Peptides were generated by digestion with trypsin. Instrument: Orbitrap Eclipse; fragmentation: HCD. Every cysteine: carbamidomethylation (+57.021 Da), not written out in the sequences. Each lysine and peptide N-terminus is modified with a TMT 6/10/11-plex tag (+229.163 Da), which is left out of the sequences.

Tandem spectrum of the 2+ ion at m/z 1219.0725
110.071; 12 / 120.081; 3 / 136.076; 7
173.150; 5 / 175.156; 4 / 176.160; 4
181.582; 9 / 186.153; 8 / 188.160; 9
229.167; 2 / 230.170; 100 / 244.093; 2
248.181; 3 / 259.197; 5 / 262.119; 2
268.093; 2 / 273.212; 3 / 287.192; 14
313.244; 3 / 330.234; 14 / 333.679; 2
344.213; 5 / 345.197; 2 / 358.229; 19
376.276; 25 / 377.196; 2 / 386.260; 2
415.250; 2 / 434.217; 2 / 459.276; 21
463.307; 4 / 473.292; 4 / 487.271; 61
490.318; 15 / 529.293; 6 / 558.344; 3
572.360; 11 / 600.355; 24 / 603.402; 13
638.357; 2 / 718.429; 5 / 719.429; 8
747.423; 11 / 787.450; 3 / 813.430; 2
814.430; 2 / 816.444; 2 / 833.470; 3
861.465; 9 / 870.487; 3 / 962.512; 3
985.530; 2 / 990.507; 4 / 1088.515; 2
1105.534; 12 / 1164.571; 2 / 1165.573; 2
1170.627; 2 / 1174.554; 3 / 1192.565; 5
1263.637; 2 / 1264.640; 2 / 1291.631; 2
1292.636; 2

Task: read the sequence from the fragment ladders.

The precursor has m/z 1219.0725 and charge 2+, which gives a neutral mass of 2436.130 Da.

y series read C-terminus first; origin at water plus a proton (19.018):
y1 376.276: +357.258 = K(+229.16)
y2 490.318: +114.042 = N
y3 603.402: +113.084 = L/I
y4 718.429: +115.027 = D
The gap from the last y ion to the whole peptide (MH+) is 1718.71, which corresponds to an unread stretch

b ions, from the N-terminus, starting at a proton (1.007):
b1 287.192: +286.185 = G with the terminal +229.16
b2 358.229: +71.037 = A
b3 487.271: +129.042 = E
b4 600.355: +113.084 = L/I
b5 747.423: +147.068 = F
b6 861.465: +114.042 = N
b7 990.507: +129.042 = E
b8 1105.534: +115.027 = D
b9 1192.565: +87.031 = S
b10 1291.631: +99.066 = V

The complement of y 718.429 lies 428.08 from b 1291.631: an unread stretch

Putting the steps together: GAELFNEDSV[gap 428.08]DLNK. This is not a full sequence. Each L may be isoleucine.

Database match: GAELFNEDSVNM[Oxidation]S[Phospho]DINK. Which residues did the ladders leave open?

NM[Oxidation]S[Phospho] weighs 428.077, for the gap of 428.08.
The peptide's calculated mass is 2436.129 Da.

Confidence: high
Peak annotations: immonium F (120.08), intact tag (230.17), int(NE) (244.09), a1 (259.20), int(FN) (262.12), b1 (287.19), a2 (330.23), b2 (358.23), y1 (376.28), a3 (459.28), y2-NH3 (473.29), b3 (487.27), y2 (490.32), a4 (572.36), b4 (600.36), y3 (603.40), y4 (718.43), a5 (719.43), b5 (747.42), y5-H3PO4 (787.45), a6 (833.47), b6 (861.47), a7 (962.51), b7 (990.51), b8-NH3 (1088.52), b8 (1105.53), a9 (1164.57), a9 isotope (1165.57), b9-H2O (1174.55), b9 (1192.57), a10 (1263.64), a10 isotope (1264.64), b10 (1291.63), b10 isotope (1292.64)